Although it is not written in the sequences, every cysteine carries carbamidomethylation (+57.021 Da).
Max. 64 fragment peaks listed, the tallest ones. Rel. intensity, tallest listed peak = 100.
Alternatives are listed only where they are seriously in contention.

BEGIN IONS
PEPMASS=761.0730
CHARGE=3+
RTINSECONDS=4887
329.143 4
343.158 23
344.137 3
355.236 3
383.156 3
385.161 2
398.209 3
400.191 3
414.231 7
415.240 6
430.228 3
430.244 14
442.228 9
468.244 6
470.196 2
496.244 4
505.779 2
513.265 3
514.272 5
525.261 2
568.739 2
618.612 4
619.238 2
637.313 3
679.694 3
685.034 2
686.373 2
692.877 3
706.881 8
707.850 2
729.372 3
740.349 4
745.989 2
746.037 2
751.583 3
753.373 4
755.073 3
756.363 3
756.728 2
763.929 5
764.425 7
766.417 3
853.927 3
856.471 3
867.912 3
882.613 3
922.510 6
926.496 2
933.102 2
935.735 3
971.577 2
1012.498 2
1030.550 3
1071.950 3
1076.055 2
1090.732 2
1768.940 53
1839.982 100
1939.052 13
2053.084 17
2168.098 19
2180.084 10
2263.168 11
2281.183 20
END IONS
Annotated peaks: {"y3": 430.244, "y12^2": 706.881, "y14^2": 856.471, "y15": 1768.940, "y16": 1839.982, "y17": 1939.052, "y18": 2053.084, "y18^3": 685.034, "y19": 2168.098, "b3": 343.158, "b4": 442.228, "b5": 513.265, "b7": 756.363, "b17^2": 926.496, "y19-NH3^2": 1076.055, "b5-NH3": 496.244, "precursor-H2O^3": 755.073, "precursor": 2281.183, "int. DNV": 329.143, "int. RGEG": 400.191}
Top candidate: LDNVAGWILELDRGEGIPWK
Reliability: 90%
Alternatives: none
Modified residues: none; Theoretical neutral mass: 2280.1903 Da; Intensity explained: 66%; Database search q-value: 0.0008; Protein: Energy-dependent translational throttle protein EttA (ettA, A0A1M5SNN9); Measured neutral mass: 2280.197 Da; Order not shown by the fragments: L9-I17, P18-K20

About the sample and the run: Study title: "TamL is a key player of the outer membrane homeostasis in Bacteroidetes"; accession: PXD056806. Taxon: Flavobacterium johnsoniae. Cleaved with trypsin. These spectra were measured on timsTOF Pro.